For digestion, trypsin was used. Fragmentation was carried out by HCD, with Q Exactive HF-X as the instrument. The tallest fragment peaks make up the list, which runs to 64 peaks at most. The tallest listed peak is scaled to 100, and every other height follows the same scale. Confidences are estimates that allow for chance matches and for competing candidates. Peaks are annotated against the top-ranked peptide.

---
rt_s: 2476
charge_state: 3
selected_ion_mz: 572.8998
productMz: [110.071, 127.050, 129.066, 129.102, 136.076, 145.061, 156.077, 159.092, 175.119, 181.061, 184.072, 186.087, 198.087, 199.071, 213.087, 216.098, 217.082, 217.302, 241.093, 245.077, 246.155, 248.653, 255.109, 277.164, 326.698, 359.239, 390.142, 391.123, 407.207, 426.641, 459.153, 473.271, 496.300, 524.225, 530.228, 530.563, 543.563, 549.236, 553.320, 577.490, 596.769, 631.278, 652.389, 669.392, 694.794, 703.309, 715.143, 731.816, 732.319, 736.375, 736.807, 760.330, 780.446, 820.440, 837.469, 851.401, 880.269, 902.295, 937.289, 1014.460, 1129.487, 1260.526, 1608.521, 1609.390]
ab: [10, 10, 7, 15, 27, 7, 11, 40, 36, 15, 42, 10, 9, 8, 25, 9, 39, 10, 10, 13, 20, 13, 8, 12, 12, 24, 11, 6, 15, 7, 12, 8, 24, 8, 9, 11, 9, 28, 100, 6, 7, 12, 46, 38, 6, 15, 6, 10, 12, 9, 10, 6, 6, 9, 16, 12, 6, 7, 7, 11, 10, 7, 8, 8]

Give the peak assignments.
y1+ +R (175.119), y3+ +TM (407.207), y5+ +SK[+114.0429] (736.375), y6+ +D (851.401), y7+ +Y (1014.460), y8+ +D (1129.487), y9+ +M (1260.526), y11++ +PD (736.807), b2+ +DE (245.077), a2+ (217.082), Y immonium (136.076)

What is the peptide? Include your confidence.
DEPDMDYDSK[+114.0429]TMR [firm, 99%]

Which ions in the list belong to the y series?
y1, y3, y5, y6, y7, y8, y9 and y11.

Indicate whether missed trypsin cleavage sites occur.
No, none.